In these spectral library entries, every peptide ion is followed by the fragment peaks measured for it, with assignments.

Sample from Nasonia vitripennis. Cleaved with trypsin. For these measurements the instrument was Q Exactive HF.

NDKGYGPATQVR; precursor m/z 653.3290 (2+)
(129.10) 999
(130.09) 110
(131.08) 21
(147.11) 211
(159.08) 56
(175.12) 89 y1
(187.14) 46
(202.08) 22 a2
(203.07) 30
(215.03) 23
(215.14) 98
(226.12) 74 int GPA
(230.08) 60 b2
(242.11) 65
(243.13) 71
(244.13) 52
(254.11) 46
(260.12) 70
(275.21) 73
(316.15) 231
(323.13) 49
(340.16) 25 b3-H2O
(341.14) 31 b3-NH3
(358.17) 32
(397.18) 21 b4-H2O
(398.17) 26 b4-NH3
(415.19) 95 b4
(494.79) 40
(538.79) 223 y10²⁺
(550.26) 46 a5
(551.33) 53
(556.31) 359
(578.25) 50 b5
(589.25) 74
(596.31) 72 y11²⁺
(601.29) 95
(618.35) 22
(644.33) 65
(644.82) 101 parent-NH3²⁺
(645.31) 49
(667.27) 56
(671.39) 133 y6
(672.38) 55
(687.38) 57
(689.38) 24
(690.38) 25
(728.40) 404 y7
(729.40) 141
(747.39) 112
(749.38) 184
(759.89) 63
(795.38) 26
(817.43) 59
(818.43) 68
(848.43) 23
(875.48) 155
(891.47) 209 y8
(918.49) 56
(930.45) 29
(948.49) 576 y9
(988.56) 94
(1013.53) 25
(1030.52) 51
(1061.51) 70
Posterior probability: 99%

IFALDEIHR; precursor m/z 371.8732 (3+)
(84.08) 80
(86.10) 999 Imm-L/I
(89.06) 17
(91.06) 19
(110.07) 60 Imm-H
(120.08) 559 Imm-F
(129.05) 34
(129.10) 96
(130.09) 35
(136.08) 39
(147.06) 20
(147.11) 38
(157.13) 235 int AL-CO
(166.06) 15
(175.12) 120 y1
(185.13) 58 int AL
(185.16) 40
(191.12) 158 int FA-CO
(213.16) 18
(219.11) 109 int FA
(226.12) 16
(229.12) 27 int LD
(233.16) 170 a2
(245.08) 22 int DE
(257.14) 18
(258.14) 23
(261.16) 41 b2
(267.15) 19
(268.11) 16
(276.15) 17
(285.01) 70
(285.13) 77
(288.20) 19
(295.15) 19
(300.15) 22 int ALD
(312.18) 82 y2
(332.20) 17 b3
(335.17) 36 y5²⁺
(355.07) 120
(358.16) 15 int LDE
(391.71) 79 y6²⁺
(417.24) 27
(425.26) 75 y3
(427.23) 50 y7²⁺
(429.20) 16 int ALDE
(432.20) 21
(432.24) 23
(530.33) 45
(536.29) 17 y4-H2O
(554.30) 119 y4
(580.29) 19
(629.39) 25
(669.33) 330 y5
(675.36) 16
(676.36) 19
(782.41) 166 y6
(853.45) 53 y7
Posterior probability: 99%

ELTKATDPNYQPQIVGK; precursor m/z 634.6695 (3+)
(136.08) 559 Imm-Y
(147.11) 150 y1
(175.12) 86
(181.10) 45
(185.16) 211 int IV-CO
(186.09) 64
(197.13) 70
(201.12) 62
(204.13) 135 y2
(212.10) 126 int PN
(213.16) 70 int IV
(214.09) 75
(215.14) 127 a2
(226.12) 203 int QP
(243.13) 55 b2
(260.20) 80
(292.13) 90 int YQ
(303.20) 171 y3
(321.20) 99 y6²⁺
(330.14) 75
(339.20) 194 int PQI
(369.23) 61
(372.22) 65
(375.17) 108 int PNY
(407.71) 45
(416.29) 108 y4
(438.27) 95 int PQIV
(486.19) 76
(488.28) 246
(517.26) 57
(535.30) 172
(569.15) 74
(578.81) 75
(587.35) 155
(597.33) 46
(606.34) 168
(617.30) 57
(625.34) 45
(626.35) 112 b6-H2O
(641.40) 999 y6
(643.39) 81
(644.37) 57 b6
(661.33) 48
(698.36) 59
(700.45) 83
(723.37) 84
(728.36) 50
(741.38) 330 b7-H2O
(752.45) 112
(759.39) 196 b7
(769.45) 45 y7
(803.48) 48
(825.50) 80
(844.45) 129
(844.94) 175
(845.44) 207
(863.45) 57
(898.49) 49
(932.52) 166 y8
(952.48) 102
(970.48) 223 b9
(973.49) 76
(1010.52) 89
(1133.55) 48 b10
Posterior probability: 99%

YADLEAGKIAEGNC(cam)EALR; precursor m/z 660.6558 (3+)
(137.08) 147
(147.11) 247
(157.13) 205 int IA-CO
(175.12) 413 y1
(185.13) 123 int IA
(186.12) 350 int GK
(201.12) 362 int DL-CO
(207.11) 992 a2
(209.10) 226
(215.14) 142 int LE-CO
(223.16) 250
(229.12) 190 int DL
(235.11) 515 b2
(243.13) 163 int LE
(251.15) 167
(257.16) 154 int AGK
(322.19) 121
(350.13) 722 b3
(358.16) 168 int DLE
(359.24) 168 y3
(370.24) 139 int AGKI
(429.20) 180 int ADLE
(488.28) 132 y4
(499.29) 129
(582.27) 207
(601.32) 116
(629.31) 121
(630.81) 125 y11²⁺
(648.31) 164 y5
(651.83) 107
(662.33) 112
(694.85) 283 y13²⁺
(695.35) 426
(696.40) 243
(723.38) 123
(727.40) 109
(750.37) 242 y14-H2O²⁺
(750.86) 176 y14-NH3²⁺
(759.37) 281 y14²⁺
(762.35) 117 y6
(809.43) 138
(815.91) 180 y15²⁺
(816.41) 218 y15²⁺ iso1
(819.37) 532 y7
(823.41) 160
(850.43) 171
(864.41) 145 y16-H2O²⁺
(864.91) 237 y16-NH3²⁺
(866.41) 121
(870.45) 194
(873.42) 605 y16²⁺
(898.39) 172
(908.94) 258 y17²⁺
(946.51) 128
(948.42) 502 y8
(972.46) 127
(1008.48) 136
(1019.46) 999 y9
(1043.52) 142
(1051.62) 281
(1060.57) 172
(1061.56) 120
(1132.54) 622 y10
(1317.66) 130 y12
Posterior probability: 99%

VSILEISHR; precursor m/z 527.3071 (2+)
(74.06) 46
(84.04) 78 Imm-E-H2O
(84.08) 263
(86.10) 999 Imm-L/I
(87.06) 33
(101.07) 46
(102.06) 83 Imm-E
(104.05) 24
(110.07) 202 Imm-H
(115.09) 22
(120.08) 235
(129.10) 430
(130.09) 98
(133.04) 47
(136.08) 230
(147.11) 147
(157.10) 28
(157.13) 73
(159.11) 91 a2
(169.10) 29 b2-H2O
(169.13) 35
(173.13) 99 int SI-CO
(175.09) 31
(175.12) 173 y1
(183.11) 34 int SI-H2O
(183.15) 23
(185.13) 23
(185.17) 23
(187.11) 160 b2
(187.14) 67
(197.13) 37
(199.18) 107 int IL-CO
(201.12) 111 int SI
(209.14) 51
(211.14) 24
(215.14) 56 int LE-CO
(227.18) 54 int IL
(228.13) 36
(229.12) 28
(237.13) 34
(243.13) 58 int LE
(244.17) 28
(249.16) 25
(282.18) 206 b3-H2O
(300.19) 66 b3
(304.16) 28
(306.16) 22
(312.18) 36 y2
(377.71) 84 y6²⁺
(399.21) 135 y3
(425.24) 21
(434.26) 68 y7²⁺
(443.25) 25 int SILE
(477.77) 89 y8²⁺
(504.26) 33
(512.29) 203 y4
(537.29) 25
(547.31) 23
(623.31) 38
(641.34) 388 y5
(754.42) 418 y6
(838.40) 25
(867.50) 99 y7
(954.54) 75 y8
Posterior probability: 99%